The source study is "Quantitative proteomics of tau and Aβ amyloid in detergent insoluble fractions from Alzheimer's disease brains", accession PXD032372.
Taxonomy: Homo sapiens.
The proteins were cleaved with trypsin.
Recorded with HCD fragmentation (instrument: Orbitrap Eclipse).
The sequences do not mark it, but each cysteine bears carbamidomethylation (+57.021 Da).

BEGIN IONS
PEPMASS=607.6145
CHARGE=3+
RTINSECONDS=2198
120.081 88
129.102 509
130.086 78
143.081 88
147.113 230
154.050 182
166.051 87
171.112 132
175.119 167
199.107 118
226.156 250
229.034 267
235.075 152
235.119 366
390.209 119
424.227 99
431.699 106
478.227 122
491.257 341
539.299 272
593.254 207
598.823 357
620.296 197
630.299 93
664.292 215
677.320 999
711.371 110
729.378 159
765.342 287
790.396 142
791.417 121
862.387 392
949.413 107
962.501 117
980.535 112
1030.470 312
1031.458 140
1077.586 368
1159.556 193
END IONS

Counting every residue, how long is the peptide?
Its length is 17 residues.

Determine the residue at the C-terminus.
Arginine, symbol R.

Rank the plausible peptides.
SM[+15.9949]SDPKPLSPTADESSR (0.99)

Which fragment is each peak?
y1 = 175.119, b2 = 235.075, y8++ = 431.699, y4 = 478.227, y5 = 593.254, y6 = 664.292, y7 = 765.342, y8 = 862.387, y11 = 1159.556

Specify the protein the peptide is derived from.
Protein piccolo (PCLO, Q9Y6V0), residues 3678 to 3694.